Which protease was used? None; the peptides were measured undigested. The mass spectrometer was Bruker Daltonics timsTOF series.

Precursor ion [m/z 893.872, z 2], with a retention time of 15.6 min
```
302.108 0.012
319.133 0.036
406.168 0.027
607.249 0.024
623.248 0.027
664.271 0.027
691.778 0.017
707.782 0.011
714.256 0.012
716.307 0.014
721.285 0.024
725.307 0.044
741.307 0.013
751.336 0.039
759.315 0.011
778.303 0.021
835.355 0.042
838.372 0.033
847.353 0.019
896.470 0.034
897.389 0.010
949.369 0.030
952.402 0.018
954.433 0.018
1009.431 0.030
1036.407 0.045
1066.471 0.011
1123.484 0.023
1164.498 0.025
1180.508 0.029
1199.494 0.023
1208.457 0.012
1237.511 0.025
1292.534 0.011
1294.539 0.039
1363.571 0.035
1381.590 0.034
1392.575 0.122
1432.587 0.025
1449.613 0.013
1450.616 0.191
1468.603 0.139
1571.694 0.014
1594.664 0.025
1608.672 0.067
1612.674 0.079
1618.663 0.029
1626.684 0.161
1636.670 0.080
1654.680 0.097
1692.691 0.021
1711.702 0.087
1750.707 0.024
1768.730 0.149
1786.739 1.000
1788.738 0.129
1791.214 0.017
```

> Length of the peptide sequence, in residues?
Its length is 21 residues.

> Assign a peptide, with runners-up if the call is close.
SSYGPMKSGGGGGGGGSSWGG
Estimated confidence: confident, 99%

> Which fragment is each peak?
y3 319.133, y4 406.168, y7 607.249, b6 623.248, y8 664.271, y18-18(2+) 716.307, y9 721.285, y18(2+) 725.307, b7 751.336, y10 778.303, b8 838.372, b20-18(2+) 847.353, y13 949.369, b10 952.402, b11 1009.431, y14 1036.407, b12 1066.471, b13 1123.484, y15 1164.498, b14 1180.508, b15 1237.511, b16 1294.539, b17-18 1363.571, b17 1381.590, y17 1392.575, y18-17 1432.587, y18 1449.613, b18-18 1450.616, b18 1468.603, y19-18 1594.664, y19 1612.674, a19 1626.684, b19-18 1636.670, b19 1654.680, b20 1711.702, parent 1786.739